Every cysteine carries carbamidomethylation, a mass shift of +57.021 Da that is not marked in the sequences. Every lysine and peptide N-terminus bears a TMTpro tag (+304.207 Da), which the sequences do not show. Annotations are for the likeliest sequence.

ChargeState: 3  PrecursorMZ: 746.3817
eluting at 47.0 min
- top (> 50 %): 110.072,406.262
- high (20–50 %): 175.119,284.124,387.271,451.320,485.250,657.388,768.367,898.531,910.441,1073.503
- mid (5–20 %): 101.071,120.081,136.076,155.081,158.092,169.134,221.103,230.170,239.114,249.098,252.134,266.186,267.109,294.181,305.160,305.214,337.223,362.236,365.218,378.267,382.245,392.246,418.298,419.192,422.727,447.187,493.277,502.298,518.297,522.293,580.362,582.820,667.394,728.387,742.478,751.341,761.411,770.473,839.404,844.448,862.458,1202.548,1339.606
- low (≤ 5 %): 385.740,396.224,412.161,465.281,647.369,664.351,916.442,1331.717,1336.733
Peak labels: 110.07 -> imm(H) | 406.26 -> b(1) | 485.25 -> y(3) | 175.12 -> y(1) | 1073.50 -> y(9) | 657.39 -> b(4) | 898.53 -> b(6) | 768.37 -> y(6) | 910.44 -> y(8) | 284.12 -> int(PAD) | 493.28 -> int(PPGLQ) | 1202.55 -> y(10) | 770.47 -> b(5) | 267.11 -> int(HE) | 839.40 -> y(7) | 582.82 -> b(8)^2 | 249.10 -> int(HE-H2O) | 305.21 -> tag ion | 101.07 -> imm(Q) | 136.08 -> imm(Y) | 120.08 -> imm(F) | 518.30 -> b(7)^2 | 365.22 -> int(PPGL) | 239.11 -> int(HE-CO) | 1339.61 -> y(11) | 751.34 -> y(6)-NH3 | 742.48 -> a(5) | 305.16 -> y(2)-NH3 | 378.27 -> a(1) | 447.19 -> int(PADY) | 252.13 -> int(PPG) | 158.09 -> y(1)-NH3 | 155.08 -> int(PG) | 396.22 -> int(PGLQ) | 916.44 -> y(16)^2 | 664.35 -> b(9)^2
Interpretation: TPPGLQHEYAAPADYFR [99%]
Modifications: only the fixed ones
Molecular formula: C97[13C]7H150N24[15N]2O29
Monoisotopic mass: 2236.1238 Da
Mass error: -0.2 ppm
Explained intensity: 72%
Cleavages seen: 11 of 16
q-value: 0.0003
Protein match: Nucleoporin p58/p45 (NUP58, Q9BVL2)
Position in protein: 331-347
Precursor neutral mass: 2236.123 Da
Order not fixed by the main ion series: P2-G4, P12-D14, Y15-F16

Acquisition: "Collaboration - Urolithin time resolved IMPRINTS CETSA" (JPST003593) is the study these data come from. Taxon: Homo sapiens. Recorded for this sample: strain: HEK293; material: cells; fraction: 8. The protein sample was treated with trypsin for digestion. Recorded with HCD fragmentation (instrument: Q Exactive).